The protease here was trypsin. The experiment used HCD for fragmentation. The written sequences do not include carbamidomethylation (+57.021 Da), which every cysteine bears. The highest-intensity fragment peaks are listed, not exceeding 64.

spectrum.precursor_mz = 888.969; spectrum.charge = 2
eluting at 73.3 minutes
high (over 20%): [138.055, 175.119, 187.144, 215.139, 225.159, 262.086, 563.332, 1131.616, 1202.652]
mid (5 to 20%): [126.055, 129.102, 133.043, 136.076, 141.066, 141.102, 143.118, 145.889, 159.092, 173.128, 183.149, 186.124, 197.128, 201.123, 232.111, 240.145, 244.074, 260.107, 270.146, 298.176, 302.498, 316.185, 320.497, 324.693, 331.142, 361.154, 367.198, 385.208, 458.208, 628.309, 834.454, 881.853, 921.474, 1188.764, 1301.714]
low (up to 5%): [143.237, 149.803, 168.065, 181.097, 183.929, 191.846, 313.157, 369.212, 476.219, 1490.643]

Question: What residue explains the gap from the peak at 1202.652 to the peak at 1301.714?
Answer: Delta = 99.062; match: valine (V) (residue mass 99.068).

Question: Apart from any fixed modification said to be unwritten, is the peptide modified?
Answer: Modifications to report: none.

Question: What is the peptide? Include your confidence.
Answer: TLTCVAPLSGVDFQLR - 0.99

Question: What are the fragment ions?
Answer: 1131.616 -> y10; 1202.652 -> y11; 187.144 -> a2; 563.332 -> y4; 215.139 -> b2; 262.086 -> int(TC); 175.119 -> y1; 361.154 -> int(TCV); 133.043 -> imm C(cam); 921.474 -> y8; 834.454 -> y7; 1301.714 -> y12; 316.185 -> b3; 232.111 -> int(CV-CO); 628.309 -> b6-H2O; 331.142 -> int(CVA); 197.128 -> b2-H2O; 260.107 -> int(CV); 201.123 -> int(LS); 458.208 -> b4-H2O; 298.176 -> b3-H2O; 244.074 -> int(TC-H2O); 173.128 -> int(LS-CO); 369.212 -> int(APLS); 476.219 -> b4